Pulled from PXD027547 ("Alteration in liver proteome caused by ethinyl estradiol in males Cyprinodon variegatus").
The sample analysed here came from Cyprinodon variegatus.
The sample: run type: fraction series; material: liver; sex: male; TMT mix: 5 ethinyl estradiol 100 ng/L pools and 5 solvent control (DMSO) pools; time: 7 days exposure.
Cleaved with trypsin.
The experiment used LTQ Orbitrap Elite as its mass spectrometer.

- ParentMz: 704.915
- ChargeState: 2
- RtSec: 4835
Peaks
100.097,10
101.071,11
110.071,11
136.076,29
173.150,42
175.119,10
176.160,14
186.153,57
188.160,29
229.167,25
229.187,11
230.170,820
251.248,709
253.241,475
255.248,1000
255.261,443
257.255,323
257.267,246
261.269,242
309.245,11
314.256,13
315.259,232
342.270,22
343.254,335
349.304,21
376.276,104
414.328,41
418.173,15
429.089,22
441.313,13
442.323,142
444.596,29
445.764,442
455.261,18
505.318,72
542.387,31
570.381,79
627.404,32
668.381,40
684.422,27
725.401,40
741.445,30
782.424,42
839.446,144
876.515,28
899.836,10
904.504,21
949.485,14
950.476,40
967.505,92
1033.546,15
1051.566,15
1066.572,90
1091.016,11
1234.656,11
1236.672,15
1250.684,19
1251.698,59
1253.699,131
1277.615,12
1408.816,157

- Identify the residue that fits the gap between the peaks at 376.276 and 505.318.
  Measured gap 129.042 versus residue mass 129.043: a match to glutamate (E).

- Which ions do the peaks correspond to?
  230.170 (cleaved tag), 343.254 (b1), 315.259 (a1), 1408.816 (precursor), 839.446 (y6), 442.323 (b2), 376.276 (y1), 967.505 (y7), 1066.572 (y8), 570.381 (b3), 505.318 (y2), 782.424 (y5), 414.328 (a2), 668.381 (y3), 725.401 (y4), 950.476 (y7-NH3), 627.404 (b4), 542.387 (a3), 741.445 (b6), 136.076 (immonium Y), 876.515 (a7), 684.422 (b5), 904.504 (b7), 1033.546 (b8), 949.485 (y7-H2O), 101.071 (immonium Q)

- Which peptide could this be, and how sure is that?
  (+229.16)-IVQGGGYEK(+229.16), 0.99

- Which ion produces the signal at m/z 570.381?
  You are looking at b3 at m/z 570.381, which corresponds to the first 3 residues (IVQ), charge 1+.